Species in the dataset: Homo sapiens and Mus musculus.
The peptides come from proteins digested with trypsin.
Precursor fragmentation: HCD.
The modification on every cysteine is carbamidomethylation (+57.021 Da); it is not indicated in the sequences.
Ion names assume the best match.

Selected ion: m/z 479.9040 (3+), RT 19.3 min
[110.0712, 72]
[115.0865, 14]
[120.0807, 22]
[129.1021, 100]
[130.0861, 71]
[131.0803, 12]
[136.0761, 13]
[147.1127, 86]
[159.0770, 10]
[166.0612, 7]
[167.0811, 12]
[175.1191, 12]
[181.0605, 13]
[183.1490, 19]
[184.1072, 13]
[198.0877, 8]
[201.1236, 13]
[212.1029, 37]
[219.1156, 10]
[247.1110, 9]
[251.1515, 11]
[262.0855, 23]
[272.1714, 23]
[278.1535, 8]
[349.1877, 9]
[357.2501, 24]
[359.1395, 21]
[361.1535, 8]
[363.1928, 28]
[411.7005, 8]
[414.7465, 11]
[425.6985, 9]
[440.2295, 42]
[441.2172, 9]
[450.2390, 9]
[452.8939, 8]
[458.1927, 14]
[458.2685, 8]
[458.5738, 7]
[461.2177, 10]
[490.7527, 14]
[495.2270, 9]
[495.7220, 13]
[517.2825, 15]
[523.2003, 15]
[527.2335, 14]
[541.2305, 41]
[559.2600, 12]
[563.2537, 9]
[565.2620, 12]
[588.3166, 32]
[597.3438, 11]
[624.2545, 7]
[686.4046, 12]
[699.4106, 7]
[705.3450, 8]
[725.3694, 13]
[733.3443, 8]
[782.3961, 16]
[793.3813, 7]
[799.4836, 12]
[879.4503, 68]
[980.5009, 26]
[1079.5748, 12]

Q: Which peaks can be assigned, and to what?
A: y1 147.1127 | y3 357.2501 | y4 517.2825 | y5 588.3166 | y6 725.3694 | y6(2+) 363.1928 | y7 782.3961 | y8 879.4503 | y8(2+) 440.2295 | y9 980.5009 | y9(2+) 490.7527 | y10 1079.5748 | b2 212.1029 | b3 359.1395 | b5 559.2600 | b8(2+) 425.6985 | b9(2+) 461.2177 | b10(2+) 541.2305 | y1-18 129.1021 | y1-17 130.0861 | a2 184.1072 | precursor-64(3+) 458.5738 | internal-VT 201.1236 | internal-M(ox)V-28 219.1156 | internal-M(ox)V 247.1110 | internal-NM(ox) 262.0855 | internal-NM(ox)V 361.1535 | Imm-H 110.0712

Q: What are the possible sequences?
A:
1) PNM(ox)VTPGHACPIK 99%

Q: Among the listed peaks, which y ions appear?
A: y1, y3, y4, y5, y6, y7, y8, y9 and y10.

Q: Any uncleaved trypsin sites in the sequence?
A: There are none.